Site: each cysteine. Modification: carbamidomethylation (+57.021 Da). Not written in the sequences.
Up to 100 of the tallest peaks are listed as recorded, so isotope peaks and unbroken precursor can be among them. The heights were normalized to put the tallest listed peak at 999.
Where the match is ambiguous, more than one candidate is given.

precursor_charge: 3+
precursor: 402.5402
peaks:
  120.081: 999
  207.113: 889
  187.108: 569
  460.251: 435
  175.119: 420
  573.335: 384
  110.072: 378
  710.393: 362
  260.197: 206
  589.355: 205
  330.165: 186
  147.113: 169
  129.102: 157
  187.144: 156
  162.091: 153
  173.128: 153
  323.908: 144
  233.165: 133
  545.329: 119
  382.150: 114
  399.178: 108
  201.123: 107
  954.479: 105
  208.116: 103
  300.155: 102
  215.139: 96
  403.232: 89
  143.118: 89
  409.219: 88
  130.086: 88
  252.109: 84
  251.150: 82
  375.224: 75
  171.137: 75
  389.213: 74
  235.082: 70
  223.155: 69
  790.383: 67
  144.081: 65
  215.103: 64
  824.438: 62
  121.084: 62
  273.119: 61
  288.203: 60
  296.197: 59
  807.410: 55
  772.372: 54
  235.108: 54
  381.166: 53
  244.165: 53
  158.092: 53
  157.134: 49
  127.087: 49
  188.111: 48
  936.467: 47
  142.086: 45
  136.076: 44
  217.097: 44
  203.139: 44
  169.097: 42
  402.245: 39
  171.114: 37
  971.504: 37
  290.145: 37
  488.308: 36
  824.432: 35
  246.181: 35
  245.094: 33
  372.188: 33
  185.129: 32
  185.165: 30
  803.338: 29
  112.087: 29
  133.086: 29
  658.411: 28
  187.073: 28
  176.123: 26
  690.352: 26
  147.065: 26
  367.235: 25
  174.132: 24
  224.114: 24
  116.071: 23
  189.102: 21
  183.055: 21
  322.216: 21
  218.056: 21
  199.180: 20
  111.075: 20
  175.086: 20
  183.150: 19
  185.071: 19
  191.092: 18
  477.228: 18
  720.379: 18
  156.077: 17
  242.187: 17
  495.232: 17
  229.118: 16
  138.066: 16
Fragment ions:
* 110.072 = immonium H
* 111.075 = immonium H iso1
* 112.087 = immonium R-NH3
* 120.081 = immonium F
* 121.084 = immonium F iso1
* 143.118 = int(AV-CO)
* 157.134 = int(LA-CO)
* 158.092 = y1-NH3
* 171.114 = int(AV)
* 175.119 = y1
* 176.123 = y1 iso1
* 185.129 = int(LA)
* 187.108 = int(VD-CO)
* 188.111 = int(VD-CO) iso1
* 207.113 = a2
* 208.116 = a2 iso1
* 215.103 = int(VD)
* 217.097 = b2-H2O
* 223.155 = int(HL-CO)
* 224.114 = int(NH-CO)
* 235.108 = b2
* 251.150 = int(HL)
* 252.109 = int(NH)
* 273.119 = y2-NH3
* 290.145 = y2
* 372.188 = y3-NH3
* 389.213 = y3
* 399.178 = int(FNH)
* 460.251 = y4
* 573.335 = y5
* 710.393 = y6
* 807.410 = y7-NH3
* 824.438 = y7
* 954.479 = y8-NH3
* 971.504 = y8
Candidate: SFFNHLAVDR
Est. probability: 0.99
Modifications: none
Theoretical neutral mass: 1204.5989 Da
Explained intensity: 59%
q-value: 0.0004
Neutral mass: 1204.599 Da
Cleavage: one end was not made by the enzyme

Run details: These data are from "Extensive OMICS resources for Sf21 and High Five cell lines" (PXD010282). The study's record names Spodoptera frugiperda and Trichoplusia ni. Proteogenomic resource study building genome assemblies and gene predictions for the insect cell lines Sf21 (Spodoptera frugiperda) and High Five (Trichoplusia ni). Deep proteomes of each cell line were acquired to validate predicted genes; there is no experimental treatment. Sample details: strain: Sf21; material: cells; extract: tryptic peptides, high pH reversed-phase prefractionated; method: MaxQuant Andromeda peak list, HCD FTMS. The proteins were cleaved with trypsin. Fragment m/z values are singly charged equivalents where a charge could be assigned, and as recorded otherwise.